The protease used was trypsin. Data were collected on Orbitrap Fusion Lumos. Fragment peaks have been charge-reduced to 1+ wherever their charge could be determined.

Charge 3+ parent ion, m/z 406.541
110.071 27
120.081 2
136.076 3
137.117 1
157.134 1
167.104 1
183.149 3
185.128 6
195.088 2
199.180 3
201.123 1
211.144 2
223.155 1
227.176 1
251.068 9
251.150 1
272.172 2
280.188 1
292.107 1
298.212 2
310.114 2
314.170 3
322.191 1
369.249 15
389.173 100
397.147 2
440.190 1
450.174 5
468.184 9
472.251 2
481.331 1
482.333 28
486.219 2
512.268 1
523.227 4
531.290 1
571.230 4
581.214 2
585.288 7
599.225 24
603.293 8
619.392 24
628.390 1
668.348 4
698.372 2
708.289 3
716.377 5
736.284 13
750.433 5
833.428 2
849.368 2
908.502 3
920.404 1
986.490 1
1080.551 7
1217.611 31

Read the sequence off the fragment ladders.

Precursor neutral mass is 1216.601 Da (m/z 406.541, charge state 3+).

y ions read from the C-terminal end; the starting point is water plus a proton (19.018):
y1 185.128: +166.110 = R(+10.01)
y2 298.212: +113.084 = L/I
y3 369.249: +71.037 = A
y4 482.333: +113.084 = L/I
y5 619.392: +137.059 = H
y6 750.433: +131.041 = M
y8 908.502: +158.069 = perhaps A + S, or G + T (order unknown)
y10 1080.551: +172.049 = perhaps D + G (order unknown)
From the final y ion to the whole peptide (MH+): 137.06 = H

The b-ion series, read from the N-terminus, with a start of 1.007 (one proton):
b2 195.088: +194.081 = perhaps G + H (order unknown)
b3 310.114: +115.026 = D
b4 397.147: +87.033 = S
b5 468.184: +71.037 = A
b6 599.225: +131.041 = M
b7 736.284: +137.059 = H
b8 849.368: +113.084 = L/I
b9 920.404: +71.036 = A
Taking water and the last b ion from MH+ leaves 279.19 = residues not identified by this step

Joining the ladders at b 195.088 and y 1080.551: 57.02 = G

The spectrum is assigned to HGDSAMHLALR[Label:13C(6)15N(4)], calculated mass 1216.601 Da. Telling L from I takes more than these masses.

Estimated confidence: very strong, 99%
Matched peaks: 1217.611 -> parent | 482.333 -> y4 | 110.071 -> Imm-H | 619.392 -> y5 | 599.225 -> b6 | 369.249 -> y3 | 736.284 -> b7 | 468.184 -> b5 | 1080.551 -> y10 | 185.128 -> y1 | 750.433 -> y6 | 450.174 -> b5-H2O | 571.230 -> a6 | 708.289 -> a7 | 908.502 -> y8 | 581.214 -> b6-H2O | 849.368 -> b8 | 195.088 -> b2 | 310.114 -> b3 | 298.212 -> y2 | 397.147 -> b4 | 920.404 -> b9 | 251.150 -> internal HL | 512.268 -> y9²⁺ | 292.107 -> b3-H2O | 440.190 -> a5 | 223.155 -> internal HL-CO